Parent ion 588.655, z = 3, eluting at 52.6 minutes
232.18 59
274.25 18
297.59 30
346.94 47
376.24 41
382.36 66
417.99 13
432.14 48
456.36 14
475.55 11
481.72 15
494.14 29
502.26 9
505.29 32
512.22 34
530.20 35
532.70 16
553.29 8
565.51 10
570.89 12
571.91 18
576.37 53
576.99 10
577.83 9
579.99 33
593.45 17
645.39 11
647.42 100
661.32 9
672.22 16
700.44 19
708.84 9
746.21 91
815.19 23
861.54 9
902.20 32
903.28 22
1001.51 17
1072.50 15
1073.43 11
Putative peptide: [+229.1629]-LLHVAVSDVN[-17.0265]DDVR - moderate
Measured neutral mass: 1762.943 Da
Interpreted peaks: 274.25 = y2, 297.59 = b3++, 346.94 = b4++, 382.36 = b5++, 432.14 = b6++, 456.36 = b2, 475.55 = b7++, 532.70 = b8++, 565.51 = a3, 593.45 = b3, 700.44 = y6, 746.21 = b12++, 1001.51 = y9, 1072.50 = y10, 1073.43 = y10 isotope

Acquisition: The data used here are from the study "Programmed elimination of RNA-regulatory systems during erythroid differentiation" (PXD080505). Organisms in this study: Homo sapiens and Mus musculus. Conditions of this sample: material: sorted blood reticulocytes; method: TMT multiplexed, SPS-MS3 with FAIMS; fraction: BPRP fraction 07. The enzyme used for digestion was trypsin. Ion dissociation was performed by CID. Fragment m/z values are accurate only to about 0.5.